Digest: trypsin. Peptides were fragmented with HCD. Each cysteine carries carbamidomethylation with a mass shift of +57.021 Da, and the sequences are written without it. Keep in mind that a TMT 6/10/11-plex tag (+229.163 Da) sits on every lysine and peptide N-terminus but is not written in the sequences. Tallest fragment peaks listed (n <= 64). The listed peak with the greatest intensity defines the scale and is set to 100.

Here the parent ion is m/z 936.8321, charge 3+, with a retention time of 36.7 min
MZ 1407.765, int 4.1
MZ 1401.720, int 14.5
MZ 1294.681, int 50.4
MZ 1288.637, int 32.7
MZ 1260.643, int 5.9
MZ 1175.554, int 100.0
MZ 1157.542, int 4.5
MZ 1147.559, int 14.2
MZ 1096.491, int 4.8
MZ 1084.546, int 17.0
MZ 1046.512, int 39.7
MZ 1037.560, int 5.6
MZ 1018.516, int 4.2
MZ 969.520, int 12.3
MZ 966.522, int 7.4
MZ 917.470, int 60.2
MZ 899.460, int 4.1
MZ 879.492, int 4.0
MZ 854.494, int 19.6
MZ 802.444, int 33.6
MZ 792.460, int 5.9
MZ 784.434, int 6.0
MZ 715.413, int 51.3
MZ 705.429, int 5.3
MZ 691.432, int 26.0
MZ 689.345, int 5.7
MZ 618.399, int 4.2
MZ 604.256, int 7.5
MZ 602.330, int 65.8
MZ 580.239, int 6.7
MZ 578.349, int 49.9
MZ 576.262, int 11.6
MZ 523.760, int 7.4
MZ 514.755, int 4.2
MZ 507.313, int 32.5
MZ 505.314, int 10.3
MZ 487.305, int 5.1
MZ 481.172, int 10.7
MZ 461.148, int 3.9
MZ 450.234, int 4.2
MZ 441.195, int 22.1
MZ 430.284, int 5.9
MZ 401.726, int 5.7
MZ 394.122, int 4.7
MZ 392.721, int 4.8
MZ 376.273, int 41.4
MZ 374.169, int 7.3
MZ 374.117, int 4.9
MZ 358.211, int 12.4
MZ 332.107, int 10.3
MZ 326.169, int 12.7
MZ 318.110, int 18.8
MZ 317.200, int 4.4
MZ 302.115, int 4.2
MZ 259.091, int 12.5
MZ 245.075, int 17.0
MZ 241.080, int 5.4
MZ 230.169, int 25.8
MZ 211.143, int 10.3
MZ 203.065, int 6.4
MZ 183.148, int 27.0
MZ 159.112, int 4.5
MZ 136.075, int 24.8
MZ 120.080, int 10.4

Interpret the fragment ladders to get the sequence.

With a charge of 3+, the precursor at m/z 936.8321 amounts to 2807.474 Da as a neutral molecule.

y series, read from the C-terminus, starting from water plus a proton (19.018):
y1 376.273: +357.255 = K(+229.16)
y2 507.313: +131.040 = M
y3 578.349: +71.036 = A
y4 691.432: +113.083 = L/I
y5 854.494: +163.062 = Y
y6 969.520: +115.026 = D
y7 1084.546: +115.026 = D
y9 1294.681: +210.135 = tentatively L/I + P, order unknown
y10 1407.765: +113.084 = L/I
The last y ion falls 1400.72 short of MH+, which corresponds to unidentified residues

The b series is read from the N-terminus and starts from a proton (1.007):
b1 317.200: +316.193 = S with the terminal +229.16
b2 430.284: +113.084 = L/I
b3 487.305: +57.021 = G
b4 602.330: +115.025 = D
b5 715.413: +113.083 = L/I
b6 802.444: +87.031 = S
b7 917.470: +115.026 = D
b8 1046.512: +129.042 = E
b9 1175.554: +129.042 = E
b10 1288.637: +113.083 = L/I
b11 1401.720: +113.083 = L/I

Combined: SLGDLSDEELLL[210.135 Da]DDYLAMK. These steps give only the mass of each gap. Read L as L or I.

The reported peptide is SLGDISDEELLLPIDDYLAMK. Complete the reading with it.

210.135 = PI (calculated 210.137)
Calculated mass 2807.492 Da; observed 2807.474 Da.

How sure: almost certain, 99%
Explained peaks: immonium Y 136.075, int LP-CO 183.148, int SD 203.065, int LP 211.143, whole tag 230.169, int EE-H2O 241.080, int DE 245.075, int EE 259.091, b1 317.200, int PID 326.169, int SDE 332.107, int DEE 374.117, y1 376.273, int DDY 394.122, b2 430.284, int PIDD 441.195, int SDEE 461.148, b3 487.305, y2 507.313, y3 578.349, b4 602.330, int PIDDY 604.256, y4 691.432, b5 715.413, b6-H2O 784.434, b6 802.444, y5 854.494, b7-H2O 899.460, b7 917.470, y6 969.520, a8 1018.516, b8 1046.512, y7 1084.546, a9 1147.559, b9-H2O 1157.542, b9 1175.554, a10 1260.643, b10 1288.637, y9 1294.681, b11 1401.720, y10 1407.765